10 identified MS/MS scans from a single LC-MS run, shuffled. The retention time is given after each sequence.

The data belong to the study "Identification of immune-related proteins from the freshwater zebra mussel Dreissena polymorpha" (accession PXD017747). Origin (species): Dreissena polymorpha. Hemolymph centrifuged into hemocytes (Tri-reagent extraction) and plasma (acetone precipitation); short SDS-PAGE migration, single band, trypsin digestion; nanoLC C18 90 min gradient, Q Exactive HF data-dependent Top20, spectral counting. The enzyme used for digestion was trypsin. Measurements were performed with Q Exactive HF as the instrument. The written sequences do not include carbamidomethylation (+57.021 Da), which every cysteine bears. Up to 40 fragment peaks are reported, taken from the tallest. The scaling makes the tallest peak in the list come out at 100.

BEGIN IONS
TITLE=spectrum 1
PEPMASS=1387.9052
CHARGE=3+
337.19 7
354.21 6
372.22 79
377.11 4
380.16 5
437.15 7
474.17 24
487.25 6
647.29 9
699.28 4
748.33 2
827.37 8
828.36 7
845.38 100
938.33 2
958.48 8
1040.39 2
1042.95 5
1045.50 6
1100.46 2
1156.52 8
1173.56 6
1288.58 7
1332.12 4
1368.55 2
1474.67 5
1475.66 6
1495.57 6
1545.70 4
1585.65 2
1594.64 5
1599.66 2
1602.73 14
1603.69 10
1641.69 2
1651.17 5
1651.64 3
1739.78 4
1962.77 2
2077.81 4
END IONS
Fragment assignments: 372.22 -> y3+, 487.25 -> y4+, 748.33 -> y6+, 845.38 -> y7+, 958.48 -> y8+, 1045.50 -> y9+, 1173.56 -> y10+, 1288.58 -> y11+, 1474.67 -> y12+, 1545.70 -> y13+, 1602.73 -> y14+, 1739.78 -> y15+, 1042.95 -> y18++, 1100.46 -> y19++, 437.15 -> b3+, 938.33 -> b8+, 2077.81 -> b17+, 354.21 -> y3-H2O+, 827.37 -> y7-H2O+, 828.36 -> y7-NH3+, 1156.52 -> y10-NH3+, 1603.69 -> y27-H2O++, 377.11 -> internal-ECS, 474.17 -> internal-PTCD, 699.28 -> internal-PTCDPQ
Top candidate: FECSEGNNFYTEHTFVDCNAHGAWDQSIPTCDPQK
Confidence in the match: secure
Retention time: 66.3 min

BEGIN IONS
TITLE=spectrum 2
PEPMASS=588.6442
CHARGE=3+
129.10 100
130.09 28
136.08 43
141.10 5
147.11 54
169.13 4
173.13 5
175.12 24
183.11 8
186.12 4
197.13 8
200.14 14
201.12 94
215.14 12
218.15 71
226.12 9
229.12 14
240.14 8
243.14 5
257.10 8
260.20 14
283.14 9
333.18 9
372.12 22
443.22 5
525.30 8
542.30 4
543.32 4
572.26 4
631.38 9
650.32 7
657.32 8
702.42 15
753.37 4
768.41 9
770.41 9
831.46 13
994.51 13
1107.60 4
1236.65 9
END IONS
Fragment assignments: 147.11 -> y1+, 260.20 -> y2+, 631.38 -> y5+, 702.42 -> y6+, 831.46 -> y7+, 994.51 -> y8+, 1107.60 -> y9+, 1236.65 -> y10+, 768.41 -> y13++, 229.12 -> b2+, 657.32 -> b6+, 770.41 -> b7+, 129.10 -> y1-H2O+, 130.09 -> y1-NH3+, 753.37 -> b7-NH3+, 201.12 -> a2+, 186.12 -> internal-GK, 215.14 -> internal-EL-CO, 243.14 -> internal-EL, 443.22 -> internal-EANK, 136.08 -> immonium Y
Top candidate: DLNGKELYEANKEIK
Confidence in the match: secure
Retention time: 41.0 min

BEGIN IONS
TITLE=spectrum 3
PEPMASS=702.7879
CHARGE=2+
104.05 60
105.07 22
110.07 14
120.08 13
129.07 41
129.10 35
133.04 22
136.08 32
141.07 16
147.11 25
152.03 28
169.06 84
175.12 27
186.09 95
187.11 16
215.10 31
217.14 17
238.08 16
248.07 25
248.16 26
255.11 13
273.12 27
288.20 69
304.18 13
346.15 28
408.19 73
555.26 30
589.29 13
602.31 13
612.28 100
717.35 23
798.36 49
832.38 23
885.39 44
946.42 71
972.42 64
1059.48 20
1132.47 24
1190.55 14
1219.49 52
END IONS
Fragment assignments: 147.11 -> y1+, 248.16 -> y2+, 408.19 -> y3+, 555.26 -> y4+, 612.28 -> y5+, 798.36 -> y6+, 885.39 -> y7+, 972.42 -> y8+, 1219.49 -> y10+, 186.09 -> b2+, 273.12 -> b3+, 129.10 -> y1-H2O+, 169.06 -> b2-NH3+, 255.11 -> b3-H2O+, 248.07 -> internal-SC, 120.08 -> immonium F, 133.04 -> immonium C(cam)
Top candidate: GQSCSSWGFCTK
Confidence in the match: secure
Retention time: 47.0 min

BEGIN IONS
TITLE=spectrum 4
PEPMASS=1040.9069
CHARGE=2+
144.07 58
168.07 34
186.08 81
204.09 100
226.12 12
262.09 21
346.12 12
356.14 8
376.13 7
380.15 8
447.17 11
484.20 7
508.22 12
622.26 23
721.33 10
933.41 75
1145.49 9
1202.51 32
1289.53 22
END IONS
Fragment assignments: 508.22 -> y4+, 622.26 -> y5+, 721.33 -> y6+, 933.41 -> y8+, 1145.49 -> y10+, 1202.51 -> y11+, 1289.53 -> y12+, 262.09 -> b2+, 376.13 -> b3+, 447.17 -> b4+, 346.12 -> internal-CNA
Top candidate: TCNACANSGPDPDVNCSNK
Confidence in the match: secure
Retention time: 25.4 min

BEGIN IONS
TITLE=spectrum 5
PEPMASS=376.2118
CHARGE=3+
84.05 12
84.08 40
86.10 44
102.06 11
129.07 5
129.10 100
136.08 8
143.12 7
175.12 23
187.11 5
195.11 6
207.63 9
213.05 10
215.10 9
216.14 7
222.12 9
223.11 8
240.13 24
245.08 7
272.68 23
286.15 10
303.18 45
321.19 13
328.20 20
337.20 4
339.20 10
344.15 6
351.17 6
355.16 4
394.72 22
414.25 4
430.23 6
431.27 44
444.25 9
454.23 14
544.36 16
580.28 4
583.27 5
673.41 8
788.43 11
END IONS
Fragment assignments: 175.12 -> y1+, 303.18 -> y2+, 431.27 -> y3+, 216.14 -> y3++, 544.36 -> y4+, 272.68 -> y4++, 673.41 -> y5+, 337.20 -> y5++, 788.43 -> y6+, 394.72 -> y6++, 444.25 -> y7++, 240.13 -> b2+, 339.20 -> b3+, 454.23 -> b4+, 583.27 -> b5+, 286.15 -> y2-NH3+, 414.25 -> y3-NH3+, 207.63 -> y3-NH3++, 328.20 -> y5-H2O++, 222.12 -> b2-H2O+, 223.11 -> b2-NH3+, 321.19 -> b3-H2O+, 84.05 -> a1+, 187.11 -> internal-VD-CO, 215.10 -> internal-VD, 245.08 -> internal-DE, 344.15 -> internal-VDE, 84.08 -> immonium K-NH3, 86.10 -> immonium L/I, 102.06 -> immonium E
Top candidate: (pyro)-QKVDELKQR
Confidence in the match: secure
Retention time: 22.8 min

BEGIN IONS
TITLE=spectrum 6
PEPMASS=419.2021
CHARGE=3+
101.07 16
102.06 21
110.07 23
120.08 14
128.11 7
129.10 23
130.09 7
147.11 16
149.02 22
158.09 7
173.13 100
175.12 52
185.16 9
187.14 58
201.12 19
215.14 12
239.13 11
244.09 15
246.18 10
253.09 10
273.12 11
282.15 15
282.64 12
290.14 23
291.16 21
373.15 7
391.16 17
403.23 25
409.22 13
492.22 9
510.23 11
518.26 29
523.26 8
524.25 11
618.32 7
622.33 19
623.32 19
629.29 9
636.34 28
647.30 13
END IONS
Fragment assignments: 175.12 -> y1+, 290.14 -> y2+, 403.23 -> y3+, 518.26 -> y4+, 647.30 -> y5+, 510.23 -> b5+, 158.09 -> y1-NH3+, 273.12 -> y2-NH3+, 629.29 -> y5-H2O+, 492.22 -> b5-H2O+, 102.06 -> immonium E, 110.07 -> immonium H
Top candidate: GLHDSVEDIDR
Confidence in the match: secure
Retention time: 34.2 min

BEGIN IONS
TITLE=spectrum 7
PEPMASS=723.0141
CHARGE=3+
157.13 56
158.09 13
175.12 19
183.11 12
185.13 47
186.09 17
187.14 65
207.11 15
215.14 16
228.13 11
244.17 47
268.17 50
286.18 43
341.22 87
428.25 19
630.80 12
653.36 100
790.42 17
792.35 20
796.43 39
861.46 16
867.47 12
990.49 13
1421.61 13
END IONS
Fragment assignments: 244.17 -> y2+, 341.22 -> y3+, 428.25 -> y4+, 653.36 -> y6+, 790.42 -> y7+, 861.46 -> y8+, 792.35 -> y14++, 185.13 -> b2+, 286.18 -> b3+, 268.17 -> b3-H2O+, 157.13 -> a2+, 158.09 -> internal-NA-CO, 186.09 -> internal-NA, 187.14 -> internal-TL-CO, 215.14 -> internal-TL, 228.13 -> internal-LN
Top candidate: LATLNAYDDAEEAHPQSPPK
Confidence in the match: secure
Retention time: 45.6 min

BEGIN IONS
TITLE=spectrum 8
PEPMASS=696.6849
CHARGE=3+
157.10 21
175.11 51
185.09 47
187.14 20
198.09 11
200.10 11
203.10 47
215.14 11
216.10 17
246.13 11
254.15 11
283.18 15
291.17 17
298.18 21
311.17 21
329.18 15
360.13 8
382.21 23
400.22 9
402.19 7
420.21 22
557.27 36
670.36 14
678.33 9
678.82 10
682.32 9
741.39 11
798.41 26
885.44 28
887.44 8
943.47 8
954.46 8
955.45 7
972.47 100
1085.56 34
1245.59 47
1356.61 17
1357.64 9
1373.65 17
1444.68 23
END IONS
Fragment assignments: 291.17 -> y3+, 420.21 -> y4+, 557.27 -> y5+, 670.36 -> y6+, 741.39 -> y7+, 798.41 -> y8+, 885.44 -> y9+, 972.47 -> y10+, 1085.56 -> y11+, 1245.59 -> y12+, 1373.65 -> y13+, 1444.68 -> y14+, 203.10 -> b2+, 402.19 -> y4-H2O+, 954.46 -> y10-H2O+, 955.45 -> y10-NH3+, 1356.61 -> y13-NH3+, 678.33 -> y13-H2O++, 678.82 -> y13-NH3++, 185.09 -> b2-H2O+, 298.18 -> b3-H2O+, 175.11 -> a2+, 187.14 -> internal-TL-CO, 198.09 -> internal-GGT-H2O, 200.10 -> internal-AQ, 215.14 -> internal-TL, 216.10 -> internal-GGT, 329.18 -> internal-TLGG, 360.13 -> internal-AQC
Top candidate: TTLGGTLAQCISSGALHEGSK
Confidence in the match: secure
Retention time: 63.4 min

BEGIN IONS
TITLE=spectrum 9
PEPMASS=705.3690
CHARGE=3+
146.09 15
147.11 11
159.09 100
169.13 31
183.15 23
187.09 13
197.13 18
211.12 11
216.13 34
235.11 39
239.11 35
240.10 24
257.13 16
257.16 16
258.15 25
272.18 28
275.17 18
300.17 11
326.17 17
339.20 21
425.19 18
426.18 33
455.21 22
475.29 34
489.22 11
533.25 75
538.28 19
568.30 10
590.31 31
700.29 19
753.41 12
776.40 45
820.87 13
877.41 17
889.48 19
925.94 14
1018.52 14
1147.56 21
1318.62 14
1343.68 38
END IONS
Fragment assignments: 147.11 -> y1+, 275.17 -> y2+, 475.29 -> y4+, 590.31 -> y5+, 776.40 -> y6+, 889.48 -> y7+, 1018.52 -> y8+, 1147.56 -> y9+, 1343.68 -> y11+, 257.13 -> b2+, 258.15 -> y2-NH3+, 239.11 -> b2-H2O+, 240.10 -> b2-NH3+, 425.19 -> b3-H2O+, 426.18 -> b3-NH3+, 538.28 -> b4-H2O+, 753.41 -> b6-H2O+, 169.13 -> internal-PV-CO, 197.13 -> internal-PV, 216.13 -> internal-SK, 272.18 -> internal-WI-CO, 300.17 -> internal-WI, 326.17 -> internal-PVE, 455.21 -> internal-PVEE, 568.30 -> internal-PVEEL, 159.09 -> immonium W
Top candidate: QQWISKPVEELWDSLQK
Confidence in the match: secure
Retention time: 81.1 min

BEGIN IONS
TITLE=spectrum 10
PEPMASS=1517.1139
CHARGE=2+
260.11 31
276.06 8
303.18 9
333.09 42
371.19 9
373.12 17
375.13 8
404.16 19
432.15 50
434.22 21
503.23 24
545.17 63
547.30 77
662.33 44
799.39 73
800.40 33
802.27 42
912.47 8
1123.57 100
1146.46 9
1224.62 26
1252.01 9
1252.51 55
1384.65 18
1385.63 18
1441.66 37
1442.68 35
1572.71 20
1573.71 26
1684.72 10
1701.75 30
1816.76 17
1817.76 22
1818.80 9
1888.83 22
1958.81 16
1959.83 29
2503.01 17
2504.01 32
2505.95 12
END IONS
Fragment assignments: 303.18 -> y2+, 434.22 -> y3+, 547.30 -> y4+, 662.33 -> y5+, 799.39 -> y6+, 912.47 -> y7+, 1123.57 -> y9+, 1224.62 -> y10+, 1384.65 -> y11+, 1441.66 -> y12+, 1572.71 -> y13+, 1701.75 -> y14+, 1816.76 -> y15+, 2503.01 -> y22+, 1252.01 -> y22++, 260.11 -> b2+, 375.13 -> b3+, 432.15 -> b4+, 1684.72 -> y14-NH3+, 404.16 -> a4+, 276.06 -> internal-CD, 333.09 -> internal-CDG, 373.12 -> internal-PDC, 545.17 -> internal-PDCGD, 1573.71 -> y13+ isotope, 1817.76 -> y15+ isotope, 2504.01 -> y22+ isotope
Top candidate: VCDGVPDCGDAADEMGCTPNIHDLMQR
Confidence in the match: secure
Retention time: 69.5 min